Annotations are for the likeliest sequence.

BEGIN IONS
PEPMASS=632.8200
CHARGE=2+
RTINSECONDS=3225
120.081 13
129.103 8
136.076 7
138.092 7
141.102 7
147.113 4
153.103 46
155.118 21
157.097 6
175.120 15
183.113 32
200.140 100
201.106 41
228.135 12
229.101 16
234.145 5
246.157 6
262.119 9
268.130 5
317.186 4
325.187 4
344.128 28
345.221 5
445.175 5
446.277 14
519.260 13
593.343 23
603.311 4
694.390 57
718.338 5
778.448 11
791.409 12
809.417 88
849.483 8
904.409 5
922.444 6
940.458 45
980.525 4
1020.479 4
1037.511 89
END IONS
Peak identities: 175.12 y1 +R | 246.16 y2 +A | 345.22 y3 +V | 446.28 y4 +T | 593.34 y5 +F | 694.39 y6 +T | 809.42 y7 +D | 940.46 y8 +M | 1037.51 y9 +P | 519.26 y9²⁺ | 228.14 b2 +NL | 325.19 b3 +P | 791.41 y7-H2O | 922.44 y8-H2O | 1020.48 y9-NH3 | 200.14 a2 | 201.11 int PM-CO | 229.10 int PM | 344.13 int PMD | 445.18 int PMDT | 120.08 Imm-F
Likeliest peptide: NLPMDTFTVAR - very high
Modified residues: none
Formula: C55H89N15O17S
Calculated mass: 1263.6282 Da
Precursor neutral mass: 1263.625 Da

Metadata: Sampled organism(s): Homo sapiens. Protease used: trypsin. Fragmentation was done with HCD.